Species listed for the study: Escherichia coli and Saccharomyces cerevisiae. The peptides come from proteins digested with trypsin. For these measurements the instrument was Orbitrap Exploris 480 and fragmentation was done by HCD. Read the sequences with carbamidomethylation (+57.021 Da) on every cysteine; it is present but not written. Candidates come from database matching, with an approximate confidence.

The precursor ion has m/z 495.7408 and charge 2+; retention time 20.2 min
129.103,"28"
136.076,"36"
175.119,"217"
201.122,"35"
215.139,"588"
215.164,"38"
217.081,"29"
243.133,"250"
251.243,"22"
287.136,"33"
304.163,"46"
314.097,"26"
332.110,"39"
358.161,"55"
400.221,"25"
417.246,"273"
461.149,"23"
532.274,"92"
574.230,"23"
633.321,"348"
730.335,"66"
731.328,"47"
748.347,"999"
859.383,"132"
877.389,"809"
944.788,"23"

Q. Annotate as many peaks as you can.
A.
mz,ion
175.119,y1
215.139,a2
217.081,int DT
243.133,b2
287.136,y2-NH3
304.163,y2
314.097,int DTD-H2O
332.110,int DTD
358.161,b3
400.221,y3-NH3
417.246,y3
461.149,int EDTD
532.274,y4
574.230,b5
633.321,y5
730.335,y6-H2O
731.328,y6-NH3
748.347,y6
859.383,y7-H2O
877.389,y7

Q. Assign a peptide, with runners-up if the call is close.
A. IEDTDLER (prob. 99%)

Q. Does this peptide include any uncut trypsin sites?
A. Missed sites: 0.

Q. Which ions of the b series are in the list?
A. b2, b3 and b5.

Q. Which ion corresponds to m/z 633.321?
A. The annotation at m/z 633.321 is y5, which stands for the last 5 residues (TDLER), charge 1+.

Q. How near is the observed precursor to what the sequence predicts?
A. The expected m/z is 495.7406, making the error +0.5 ppm.